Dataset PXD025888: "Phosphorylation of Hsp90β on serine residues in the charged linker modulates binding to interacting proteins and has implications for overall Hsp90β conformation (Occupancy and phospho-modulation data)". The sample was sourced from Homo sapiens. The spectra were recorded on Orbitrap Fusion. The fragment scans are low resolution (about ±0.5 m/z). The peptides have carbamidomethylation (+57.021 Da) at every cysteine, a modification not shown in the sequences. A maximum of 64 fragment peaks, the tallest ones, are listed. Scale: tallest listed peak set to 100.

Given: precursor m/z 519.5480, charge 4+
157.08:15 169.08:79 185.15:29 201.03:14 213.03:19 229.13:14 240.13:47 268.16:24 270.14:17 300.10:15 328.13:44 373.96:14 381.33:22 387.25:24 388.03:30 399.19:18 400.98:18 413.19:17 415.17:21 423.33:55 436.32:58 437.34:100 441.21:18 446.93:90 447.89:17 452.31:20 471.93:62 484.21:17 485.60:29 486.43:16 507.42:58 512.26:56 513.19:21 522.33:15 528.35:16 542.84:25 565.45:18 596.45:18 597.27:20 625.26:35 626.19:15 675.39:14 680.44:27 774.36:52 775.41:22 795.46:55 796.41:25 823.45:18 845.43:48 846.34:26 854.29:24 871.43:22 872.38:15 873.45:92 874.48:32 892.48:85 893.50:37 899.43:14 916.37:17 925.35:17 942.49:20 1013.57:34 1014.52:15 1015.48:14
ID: K[Label:13C(6)15N(2)]R[Label:13C(6)15N(4)]EEAAAVPAAAPDDLALLK[Label:13C(6)15N(2)]
Confidence in the match: 99%
Other contenders: nothing close
Chemical formula: C72[13C]18H153N17[15N]8O29
Calculated monoisotopic mass: 2074.1633 Da
Intensity explained: 41%
Bond coverage: 9 of 19
Protein's organism: Homo sapiens
Neutral mass: 2074.163 Da
Residues the ladder does not order: K1-A7, P9-A12, L19-K20
Explained peaks: b(8)²⁺ 437.34 | b(8) 873.45 | y(8)²⁺ 446.93 | y(8) 892.48 | b(10)-H2O²⁺ 512.26 | y(7) 795.46 | b(7) 774.36 | y(8) M+1 893.50 | b(8) M+1 874.48 | y(6) 680.44 | y(7) M+1 796.41 | y(2) 268.16 | y(3) 381.33 | b(7) M+1 775.41 | b(3)-NH3 415.17 | a(9) 942.49 | y(4) 452.31 | y(5) 565.45 | a(6) 675.39